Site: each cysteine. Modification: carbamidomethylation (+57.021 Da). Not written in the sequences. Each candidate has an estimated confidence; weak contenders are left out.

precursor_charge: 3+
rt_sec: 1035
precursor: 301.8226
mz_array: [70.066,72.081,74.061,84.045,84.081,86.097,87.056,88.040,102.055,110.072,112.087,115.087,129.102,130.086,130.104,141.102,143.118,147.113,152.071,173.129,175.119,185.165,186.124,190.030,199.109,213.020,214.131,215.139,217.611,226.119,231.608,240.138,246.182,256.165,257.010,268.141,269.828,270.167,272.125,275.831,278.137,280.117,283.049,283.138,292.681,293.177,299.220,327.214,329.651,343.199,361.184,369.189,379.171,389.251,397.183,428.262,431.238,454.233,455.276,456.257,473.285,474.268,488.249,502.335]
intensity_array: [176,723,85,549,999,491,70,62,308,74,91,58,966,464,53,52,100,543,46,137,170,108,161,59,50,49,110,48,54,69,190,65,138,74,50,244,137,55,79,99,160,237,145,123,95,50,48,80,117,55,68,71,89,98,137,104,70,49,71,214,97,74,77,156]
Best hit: EREENVK (moderate, 65%)
Measured neutral mass: 902.446 Da
Peak annotations: Imm-V 72.081, y(1)^2 74.061, Imm-E-18 84.045, Imm-K-17 84.081, Imm-N 87.056, a(1) 102.055, Imm-R-17 112.087, y(1)-18 129.102, y(1)-17 130.086, y(1)-18 isotope 130.104, y(1) 147.113, y(2) 246.182, b(2)-18 268.141, y(3)-17 343.199, b(6)^2 379.171, b(3)-18 397.183

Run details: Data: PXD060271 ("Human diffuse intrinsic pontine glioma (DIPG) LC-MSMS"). Sampled organism(s): Homo sapiens. Digestion of the proteins employed trypsin. Instrument: Q Exactive HF (fragmentation by HCD).